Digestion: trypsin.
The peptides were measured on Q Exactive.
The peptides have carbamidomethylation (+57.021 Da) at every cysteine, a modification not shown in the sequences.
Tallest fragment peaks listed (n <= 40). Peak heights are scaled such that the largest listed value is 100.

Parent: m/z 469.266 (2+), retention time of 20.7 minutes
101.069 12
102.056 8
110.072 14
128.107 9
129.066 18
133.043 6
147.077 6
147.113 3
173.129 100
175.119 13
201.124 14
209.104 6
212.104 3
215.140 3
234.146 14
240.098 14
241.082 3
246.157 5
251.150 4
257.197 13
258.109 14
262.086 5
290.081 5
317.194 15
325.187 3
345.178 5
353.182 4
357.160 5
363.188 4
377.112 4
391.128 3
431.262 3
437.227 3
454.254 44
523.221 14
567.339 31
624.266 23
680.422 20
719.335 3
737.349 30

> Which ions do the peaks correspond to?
{"175.119": "y1", "246.157": "y2", "317.194": "y3", "454.254": "y4", "567.339": "y5", "680.422": "y6", "258.109": "b2", "437.227": "y4-NH3", "240.098": "b2-H2O", "241.082": "b2-NH3", "353.182": "b3-H2O", "102.056": "a1", "110.072": "imm H"}

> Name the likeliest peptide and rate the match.
EQILHAAR (confidence 0.99)
Probably mixed in: TVLTCESK (2+), giving y1 147.113, b2 201.124, y2 234.146, y3 363.188, y4 523.221, y5 624.266, y6 737.349